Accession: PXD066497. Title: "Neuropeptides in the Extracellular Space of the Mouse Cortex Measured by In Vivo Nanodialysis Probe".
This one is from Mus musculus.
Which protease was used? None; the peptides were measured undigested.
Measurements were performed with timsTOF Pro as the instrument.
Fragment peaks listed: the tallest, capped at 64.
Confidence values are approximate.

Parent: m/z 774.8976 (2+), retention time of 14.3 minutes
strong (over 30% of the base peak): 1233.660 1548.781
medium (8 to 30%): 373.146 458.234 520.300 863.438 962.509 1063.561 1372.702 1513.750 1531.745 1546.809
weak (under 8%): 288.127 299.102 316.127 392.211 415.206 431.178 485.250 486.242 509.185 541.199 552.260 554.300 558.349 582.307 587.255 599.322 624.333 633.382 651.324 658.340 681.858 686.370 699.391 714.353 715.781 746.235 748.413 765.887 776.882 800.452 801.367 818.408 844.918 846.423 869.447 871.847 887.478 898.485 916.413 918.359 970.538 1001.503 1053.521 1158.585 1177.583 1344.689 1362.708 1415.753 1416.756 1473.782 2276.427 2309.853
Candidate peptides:
* WEGLTVDDIKKSTG, 99%
Elemental formula: C68H109N17O24
Bond coverage: 12 of 13
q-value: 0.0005
Taxon: Mus musculus
Observed mass: 1547.781 Da
Order taken from the database: K11-S12
Peak assignments: a2 (288.127); b2 (316.127); b3 (373.146); y4 (392.211); a4 (458.234); b4 (486.242); y5 (520.300); y6 (633.382); y13 2+ (681.858); y7 (748.413); prec-H2O 2+ (765.887); b7 (801.367); y8-NH3 (846.423); y8 (863.438); b8 (916.413); y9 (962.509); y10 (1063.561); y12 (1233.660); y13-H2O (1344.689); y13 (1362.708); b12 (1372.702); b13 (1473.782); prec (1548.781)